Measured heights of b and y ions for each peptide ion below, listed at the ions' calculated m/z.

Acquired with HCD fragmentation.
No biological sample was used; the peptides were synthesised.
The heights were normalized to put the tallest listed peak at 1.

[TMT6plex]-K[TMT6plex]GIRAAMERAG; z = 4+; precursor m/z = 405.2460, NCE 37
> [147.076] 0.241 y2
> [294.218] 0.205 b1(2+)
> [303.178] 0.530 y3
> [305.216] 0.506 b4(3+)
> [322.728] 0.675 b2(2+)
> [328.895] 0.036 b5(3+)
> [352.574] 0.157 b6(3+)
> [379.270] 0.687 b3(2+)
> [396.255] 0.193 b7(3+)
> [431.222] 0.036 y8(2+)
> [432.220] 0.687 y4
> [439.269] 0.530 b8(3+)
> [516.274] 0.349 y10(2+)
> [528.358] 0.072 b6(2+)
> [563.261] 1.000 y5
> [593.878] 0.096 b7(2+)
> [634.298] 0.542 y6
> [658.400] 0.169 b8(2+)
> [705.335] 0.530 y7

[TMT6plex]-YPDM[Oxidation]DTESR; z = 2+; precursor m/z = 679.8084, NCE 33
> [175.119] 0.190 y1
> [262.151] 0.910 y2
> [391.194] 0.050 y3
> [393.234] 1.000 b1
> [483.695] 0.040 y8(2+)
> [490.286] 0.010 b2
> [492.241] 0.710 y4
> [605.313] 0.520 b3
> [607.268] 0.040 y5
> [752.349] 0.020 b4
> [754.304] 0.160 y6
> [867.376] 0.130 b5
> [966.383] 0.200 y8
> [968.423] 0.020 b6
> [1097.466] 0.090 b7
> [1184.498] 0.020 b8